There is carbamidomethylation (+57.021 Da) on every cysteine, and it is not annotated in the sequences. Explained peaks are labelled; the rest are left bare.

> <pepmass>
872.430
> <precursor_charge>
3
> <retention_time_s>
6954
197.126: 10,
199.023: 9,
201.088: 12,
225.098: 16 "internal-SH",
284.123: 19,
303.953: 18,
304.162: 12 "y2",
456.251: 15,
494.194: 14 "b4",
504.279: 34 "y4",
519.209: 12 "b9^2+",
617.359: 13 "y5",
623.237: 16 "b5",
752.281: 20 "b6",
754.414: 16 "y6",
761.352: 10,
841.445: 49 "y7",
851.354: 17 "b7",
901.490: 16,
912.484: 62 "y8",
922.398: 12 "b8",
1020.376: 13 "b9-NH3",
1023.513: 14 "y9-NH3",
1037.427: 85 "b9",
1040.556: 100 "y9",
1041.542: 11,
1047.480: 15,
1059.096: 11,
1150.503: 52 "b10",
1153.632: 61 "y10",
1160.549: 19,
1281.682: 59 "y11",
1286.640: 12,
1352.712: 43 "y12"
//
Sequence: (+26.02)-SNHEEEVADLLAQIQASHITVER
Match probability: 0.80
Alternatives: something else (0.20)
Neutral mass: 2614.268 Da

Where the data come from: Biological source: Felis catus. Recorded for this sample: material: brain tissue; health: healthy. Enzyme used for proteolysis: trypsin. Instrument: Q Exactive HF (fragmentation by HCD).